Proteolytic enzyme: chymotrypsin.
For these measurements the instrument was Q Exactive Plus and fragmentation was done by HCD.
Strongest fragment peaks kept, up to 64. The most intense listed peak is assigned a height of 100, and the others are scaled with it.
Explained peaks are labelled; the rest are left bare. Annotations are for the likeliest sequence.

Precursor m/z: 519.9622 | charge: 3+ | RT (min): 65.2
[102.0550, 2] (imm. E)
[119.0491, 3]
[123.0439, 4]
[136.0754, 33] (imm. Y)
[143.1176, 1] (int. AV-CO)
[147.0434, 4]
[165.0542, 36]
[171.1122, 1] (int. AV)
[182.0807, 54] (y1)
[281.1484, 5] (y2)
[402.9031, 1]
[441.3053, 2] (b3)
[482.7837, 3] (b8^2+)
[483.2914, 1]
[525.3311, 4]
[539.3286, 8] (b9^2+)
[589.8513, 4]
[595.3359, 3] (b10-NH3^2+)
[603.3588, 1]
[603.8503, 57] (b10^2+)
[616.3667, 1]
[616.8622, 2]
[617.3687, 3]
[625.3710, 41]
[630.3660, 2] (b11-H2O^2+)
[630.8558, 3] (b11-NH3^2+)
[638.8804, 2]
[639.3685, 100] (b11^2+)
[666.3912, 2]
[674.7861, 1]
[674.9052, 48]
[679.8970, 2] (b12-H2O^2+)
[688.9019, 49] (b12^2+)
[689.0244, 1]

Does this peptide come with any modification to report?
No, nothing to report.

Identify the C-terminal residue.
Y (tyrosine).

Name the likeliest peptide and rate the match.
KRREPLPSLEAVY
ID confidence: confident, 99%